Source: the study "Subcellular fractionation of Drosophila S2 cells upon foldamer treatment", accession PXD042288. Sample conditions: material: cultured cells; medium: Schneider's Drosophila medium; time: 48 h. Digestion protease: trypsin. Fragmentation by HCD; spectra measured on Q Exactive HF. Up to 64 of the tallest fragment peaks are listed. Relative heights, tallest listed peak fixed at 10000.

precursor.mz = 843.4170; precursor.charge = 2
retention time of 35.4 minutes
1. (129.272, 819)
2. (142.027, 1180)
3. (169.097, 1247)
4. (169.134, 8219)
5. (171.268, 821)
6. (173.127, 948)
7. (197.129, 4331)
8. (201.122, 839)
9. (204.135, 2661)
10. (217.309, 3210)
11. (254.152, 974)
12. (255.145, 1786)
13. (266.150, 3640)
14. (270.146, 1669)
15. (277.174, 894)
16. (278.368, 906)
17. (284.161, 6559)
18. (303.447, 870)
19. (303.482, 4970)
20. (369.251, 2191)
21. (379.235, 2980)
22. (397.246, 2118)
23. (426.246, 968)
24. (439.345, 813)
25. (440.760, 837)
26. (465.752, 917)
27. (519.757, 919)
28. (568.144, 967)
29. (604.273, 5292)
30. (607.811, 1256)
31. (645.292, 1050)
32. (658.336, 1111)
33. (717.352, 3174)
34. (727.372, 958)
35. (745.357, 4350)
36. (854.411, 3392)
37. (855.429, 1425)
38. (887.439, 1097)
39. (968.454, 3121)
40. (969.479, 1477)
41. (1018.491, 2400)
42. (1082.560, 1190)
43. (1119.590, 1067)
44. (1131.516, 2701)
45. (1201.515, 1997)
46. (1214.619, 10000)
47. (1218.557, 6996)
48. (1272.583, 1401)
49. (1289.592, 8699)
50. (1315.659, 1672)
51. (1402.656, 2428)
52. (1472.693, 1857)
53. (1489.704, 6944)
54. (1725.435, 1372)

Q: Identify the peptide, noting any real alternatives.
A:
1) PVSIASYNHLGNNDGK	0.99

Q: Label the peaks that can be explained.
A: 169.134 a2, 173.127 int SI-CO, 197.129 b2, 201.122 int SI, 204.135 y2, 266.150 b3-H2O, 284.161 b3, 369.251 a4, 379.235 b4-H2O, 397.246 b4, 604.273 y6, 645.292 y12++, 717.352 y7, 745.357 y14++, 854.411 y8, 968.454 y9, 969.479 b9, 1082.560 b10, 1131.516 y10, 1201.515 y11-NH3, 1218.557 y11, 1289.592 y12, 1402.656 y13, 1472.693 y14-NH3, 1489.704 y14